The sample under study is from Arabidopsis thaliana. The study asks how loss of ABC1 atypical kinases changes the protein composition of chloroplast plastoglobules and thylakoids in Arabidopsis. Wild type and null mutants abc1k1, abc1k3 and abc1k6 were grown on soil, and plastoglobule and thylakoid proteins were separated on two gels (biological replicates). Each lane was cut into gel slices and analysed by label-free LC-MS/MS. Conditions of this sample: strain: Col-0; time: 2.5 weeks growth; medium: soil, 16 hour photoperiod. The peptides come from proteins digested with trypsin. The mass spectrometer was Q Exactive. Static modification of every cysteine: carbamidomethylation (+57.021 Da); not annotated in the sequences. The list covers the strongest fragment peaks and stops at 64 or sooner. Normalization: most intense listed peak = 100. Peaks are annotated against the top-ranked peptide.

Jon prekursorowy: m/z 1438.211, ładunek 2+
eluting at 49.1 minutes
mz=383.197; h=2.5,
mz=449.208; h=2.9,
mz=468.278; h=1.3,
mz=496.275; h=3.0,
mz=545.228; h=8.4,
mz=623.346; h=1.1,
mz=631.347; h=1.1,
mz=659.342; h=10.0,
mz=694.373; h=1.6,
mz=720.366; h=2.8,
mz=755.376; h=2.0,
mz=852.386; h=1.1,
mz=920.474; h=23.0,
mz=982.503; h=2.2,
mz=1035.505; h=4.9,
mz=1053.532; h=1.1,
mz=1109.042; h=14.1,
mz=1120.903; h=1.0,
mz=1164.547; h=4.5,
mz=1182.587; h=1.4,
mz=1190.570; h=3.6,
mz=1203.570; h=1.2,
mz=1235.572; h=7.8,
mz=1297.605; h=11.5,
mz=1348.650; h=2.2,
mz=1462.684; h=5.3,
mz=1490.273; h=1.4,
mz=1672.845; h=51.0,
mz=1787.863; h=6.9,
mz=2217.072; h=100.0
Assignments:
623.346: y_5
694.373: y_6 +A
920.474: y_8 +PE
1035.505: y_9 +D
1164.547: y_10 +E
1235.572: y_11 +A
1348.650: y_12 +L
1462.684: y_13 +N
1672.845: y_15 +PL
1787.863: y_16 +D
2217.072: y_21
1109.042: y_21 2+
1190.570: y_22 2+ +Y
383.197: b_4
496.275: b_5 +L
659.342: b_6 +Y
1203.570: b_12
631.347: a_6
First choice: GLDPLYPGGAFDPLNLAEDPEAFSELK
Estimated probability: 99%
Could also be: none found
PTMs: none; Molecular formula: C132H195N29O43; Bonds covered: 13 of 26; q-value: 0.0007; Residues the ladder does not order: G1-P4, P7-F11, P13-L14, P20-E21, F23-K27